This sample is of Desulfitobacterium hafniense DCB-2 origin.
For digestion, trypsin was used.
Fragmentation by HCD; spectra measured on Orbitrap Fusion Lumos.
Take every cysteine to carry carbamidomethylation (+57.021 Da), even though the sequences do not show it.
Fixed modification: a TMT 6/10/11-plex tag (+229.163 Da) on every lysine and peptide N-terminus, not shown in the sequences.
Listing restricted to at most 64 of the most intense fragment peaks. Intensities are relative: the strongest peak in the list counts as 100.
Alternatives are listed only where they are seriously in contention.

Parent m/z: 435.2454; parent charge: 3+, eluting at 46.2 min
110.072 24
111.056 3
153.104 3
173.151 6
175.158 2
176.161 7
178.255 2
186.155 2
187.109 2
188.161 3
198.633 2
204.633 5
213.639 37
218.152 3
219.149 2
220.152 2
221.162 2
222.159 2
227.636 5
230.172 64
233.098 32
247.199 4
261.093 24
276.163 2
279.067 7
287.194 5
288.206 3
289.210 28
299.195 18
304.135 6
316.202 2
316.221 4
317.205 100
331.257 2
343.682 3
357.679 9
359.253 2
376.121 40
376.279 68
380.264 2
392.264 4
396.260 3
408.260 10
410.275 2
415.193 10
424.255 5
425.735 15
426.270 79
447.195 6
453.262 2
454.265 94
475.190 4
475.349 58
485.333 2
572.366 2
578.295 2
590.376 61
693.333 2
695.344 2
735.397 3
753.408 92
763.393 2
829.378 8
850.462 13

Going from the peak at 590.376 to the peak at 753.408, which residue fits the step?
Measured gap 163.032 versus residue mass 163.030: a match to methionine (M) with dioxidation.

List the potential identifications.
SHPM(diox)DVK (prob. 0.90)

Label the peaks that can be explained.
- 110.072: imm(H)
- 227.636: b2++
- 230.172: cleaved tag
- 233.098: internal-PM(diox)-CO
- 261.093: internal-PM(diox)
- 276.163: b3++
- 279.067: internal-M(diox)D
- 289.210: a1+
- 317.205: b1+
- 357.679: b4++
- 359.253: y1-NH3+
- 376.121: internal-PM(diox)D
- 376.279: y1+
- 415.193: b5++
- 425.735: y5++
- 426.270: a2+
- 454.265: b2+
- 475.190: internal-PM(diox)DV
- 475.349: y2+
- 572.366: y3-H2O+
- 590.376: y3+
- 735.397: y4-H2O+
- 753.408: y4+
- 829.378: b5+
- 850.462: y5+

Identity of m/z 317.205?
For m/z 317.205, the assignment is b1+: the first residue (S), charge 1+.

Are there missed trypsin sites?
Zero.

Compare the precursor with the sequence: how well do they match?
The calculated m/z equals 435.2409; accordingly, the error equals +10.4 ppm.